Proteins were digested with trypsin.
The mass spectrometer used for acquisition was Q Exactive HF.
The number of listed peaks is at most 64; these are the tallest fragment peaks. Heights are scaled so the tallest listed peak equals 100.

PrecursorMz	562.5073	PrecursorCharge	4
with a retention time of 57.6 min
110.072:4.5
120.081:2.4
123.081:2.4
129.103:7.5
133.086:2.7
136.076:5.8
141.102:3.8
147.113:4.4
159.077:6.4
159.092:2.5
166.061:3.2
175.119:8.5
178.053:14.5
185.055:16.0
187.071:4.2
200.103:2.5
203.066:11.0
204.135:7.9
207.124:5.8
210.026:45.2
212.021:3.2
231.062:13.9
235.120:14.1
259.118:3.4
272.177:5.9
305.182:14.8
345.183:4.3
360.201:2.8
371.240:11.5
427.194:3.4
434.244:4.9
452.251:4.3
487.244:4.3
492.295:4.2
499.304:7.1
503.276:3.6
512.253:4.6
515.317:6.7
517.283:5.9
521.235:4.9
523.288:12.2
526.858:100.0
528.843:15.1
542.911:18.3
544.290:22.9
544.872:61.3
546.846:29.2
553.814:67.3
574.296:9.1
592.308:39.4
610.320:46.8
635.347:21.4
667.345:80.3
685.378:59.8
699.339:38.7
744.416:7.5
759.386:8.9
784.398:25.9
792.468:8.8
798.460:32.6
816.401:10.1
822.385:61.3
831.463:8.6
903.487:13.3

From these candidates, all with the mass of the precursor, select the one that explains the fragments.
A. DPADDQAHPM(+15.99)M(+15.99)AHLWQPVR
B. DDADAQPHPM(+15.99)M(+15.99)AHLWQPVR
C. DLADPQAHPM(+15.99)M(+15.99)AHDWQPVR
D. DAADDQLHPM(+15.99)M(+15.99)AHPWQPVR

B = DDADAQPHPM(+15.99)M(+15.99)AHLWQPVR. In terms of matched b and y ions, the counts are 7 for A, 9 for B, 4 for C and 6 for D.

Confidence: high, 99%
Matched peaks:
110.07	Imm-H
159.09	Imm-W
175.12	y1
203.07	a2
231.06	b2
371.24	y3
499.30	y4
512.25	y12+++
667.35	y11-CH4SO++
685.38	y5
699.34	y11++
784.40	y13-CH4SO++
798.46	y6
816.40	y13++